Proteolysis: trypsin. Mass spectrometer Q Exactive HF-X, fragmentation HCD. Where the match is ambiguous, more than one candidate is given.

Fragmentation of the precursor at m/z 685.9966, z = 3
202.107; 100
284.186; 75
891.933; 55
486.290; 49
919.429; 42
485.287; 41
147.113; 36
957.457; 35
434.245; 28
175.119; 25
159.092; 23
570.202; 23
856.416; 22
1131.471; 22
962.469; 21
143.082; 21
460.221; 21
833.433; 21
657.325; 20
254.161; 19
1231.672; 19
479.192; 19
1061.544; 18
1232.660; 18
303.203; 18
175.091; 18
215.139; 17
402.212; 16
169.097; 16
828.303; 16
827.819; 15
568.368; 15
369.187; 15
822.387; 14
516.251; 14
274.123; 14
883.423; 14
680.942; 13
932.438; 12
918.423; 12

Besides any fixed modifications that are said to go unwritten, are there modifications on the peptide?
No, there is none to report.

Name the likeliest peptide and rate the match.
1. AAMANNDHGLVENWVMGVK [99%]

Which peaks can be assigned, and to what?
147.113 is y1 +K | 303.203 is y3 +GV | 434.245 is y4 +M | 833.433 is y7 +NWV | 962.469 is y8 +E | 1061.544 is y9 +V | 856.416 is y15 2+ | 891.933 is y16 2+ +A | 957.457 is y17 2+ +M | 143.082 is b2 +AA | 274.123 is b3 +M | 883.423 is y16-NH3 2+ | 159.092 is W immonium

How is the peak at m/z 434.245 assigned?
Ion y4 is the peak at m/z 434.245: the last 4 residues (MGVK), charge 1+.

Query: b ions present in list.
b2 and b3.

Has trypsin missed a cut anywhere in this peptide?
Count: 0.

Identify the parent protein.
carbonic anhydrase (Esi_0368_0022, D8LLJ1), residues 280 to 298.